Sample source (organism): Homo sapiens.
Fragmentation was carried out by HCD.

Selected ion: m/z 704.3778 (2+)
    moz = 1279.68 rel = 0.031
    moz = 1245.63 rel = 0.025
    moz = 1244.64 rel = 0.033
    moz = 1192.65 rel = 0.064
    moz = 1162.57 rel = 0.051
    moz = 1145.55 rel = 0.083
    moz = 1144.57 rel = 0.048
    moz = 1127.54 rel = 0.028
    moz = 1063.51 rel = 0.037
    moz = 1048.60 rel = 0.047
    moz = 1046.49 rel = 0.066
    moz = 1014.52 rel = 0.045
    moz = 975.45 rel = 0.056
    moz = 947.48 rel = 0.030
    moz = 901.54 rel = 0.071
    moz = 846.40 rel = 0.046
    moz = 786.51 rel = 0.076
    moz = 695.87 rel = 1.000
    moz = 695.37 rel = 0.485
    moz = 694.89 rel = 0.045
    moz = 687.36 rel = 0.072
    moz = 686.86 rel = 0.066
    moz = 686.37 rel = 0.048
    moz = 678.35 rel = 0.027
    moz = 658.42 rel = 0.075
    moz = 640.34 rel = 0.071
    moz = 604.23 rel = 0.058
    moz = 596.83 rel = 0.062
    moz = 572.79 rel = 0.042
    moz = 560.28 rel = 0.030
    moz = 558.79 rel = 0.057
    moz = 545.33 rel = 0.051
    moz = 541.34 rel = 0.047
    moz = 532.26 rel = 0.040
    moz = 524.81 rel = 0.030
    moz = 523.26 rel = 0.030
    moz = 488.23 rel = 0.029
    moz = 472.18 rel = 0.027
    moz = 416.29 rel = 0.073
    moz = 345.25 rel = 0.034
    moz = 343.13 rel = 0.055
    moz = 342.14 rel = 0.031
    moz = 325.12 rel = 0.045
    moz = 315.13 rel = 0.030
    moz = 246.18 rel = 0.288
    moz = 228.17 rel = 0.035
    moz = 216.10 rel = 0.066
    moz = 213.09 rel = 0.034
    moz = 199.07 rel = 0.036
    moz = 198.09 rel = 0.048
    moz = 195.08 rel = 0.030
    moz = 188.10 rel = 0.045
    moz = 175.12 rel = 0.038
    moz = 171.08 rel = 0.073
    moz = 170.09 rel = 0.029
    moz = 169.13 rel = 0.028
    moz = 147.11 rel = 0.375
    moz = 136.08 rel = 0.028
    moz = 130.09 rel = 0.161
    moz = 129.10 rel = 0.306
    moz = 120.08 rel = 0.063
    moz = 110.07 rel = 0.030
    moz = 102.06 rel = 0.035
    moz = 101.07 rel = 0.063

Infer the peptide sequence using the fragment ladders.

Precursor record: m/z 704.3778 | charge 2+ | neutral mass 1406.741 Da.

From the C-terminus, the y series, with water plus one proton (19.018) as its origin:
y1 147.11: +128.09 = K
y2 246.18: +99.07 = V
y3 345.25: +99.07 = V
y4 416.29: +71.04 = A
y5 545.33: +129.04 = E
y6 658.42: +113.09 = L/I
y7 786.51: +128.09 = K
y8 901.54: +115.03 = D
y9 1048.60: +147.06 = F
y11 1192.65: +144.05 = maybe G + S; order not shown
y12 1279.68: +87.03 = S
Final y -> MH+: 128.07 = Q

b series, read from the N-terminus, beginning at a proton (1.007):
b2 216.10: +215.09 = maybe N + T, or Q + S; order not shown
b ion 1063.51: +847.41 = a gap that this step does not resolve
b ion 1162.57: +99.06 = V
From the final b ion to the whole peptide (MH+ minus water): 227.17 = maybe K + V; order not shown

Putting the steps together: QS[144.05]FDKLEAVVK. This is not a full sequence. L = Leu or Ile.

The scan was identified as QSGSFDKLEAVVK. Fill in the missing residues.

The gap of 144.05 is GS, calculated 144.053.
Peptide mass: 1406.741 Da (calculated).

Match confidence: very strong
Fragment matches: 695.87 -> precursor-NH3^2, 695.37 -> precursor-H2O^2, 147.11 -> y1, 129.10 -> y1-H2O, 246.18 -> y2, 130.09 -> y1-NH3, 1145.55 -> b11-NH3, 786.51 -> y7, 658.42 -> y6, 416.29 -> y4, 901.54 -> y8, 640.34 -> y12^2, 216.10 -> b2, 1192.65 -> y11, 101.07 -> a1, 120.08 -> imm. F, 596.83 -> y11^2, 604.23 -> b6-H2O, 975.45 -> b9-NH3, 343.13 -> b4-NH3, 545.33 -> y5, 1162.57 -> b11, 1144.57 -> b11-H2O, 198.09 -> b2-H2O, 1048.60 -> y9, 846.40 -> b8-NH3, 188.10 -> a2, 572.79 -> b11-H2O^2, 532.26 -> b10^2, 1063.51 -> b10, 199.07 -> b2-NH3, 102.06 -> imm. E, 228.17 -> y2-H2O, 345.25 -> y3, 342.14 -> b4-H2O, 1279.68 -> y12, 524.81 -> y9^2, 523.26 -> b10-H2O^2, 488.23 -> b9-NH3^2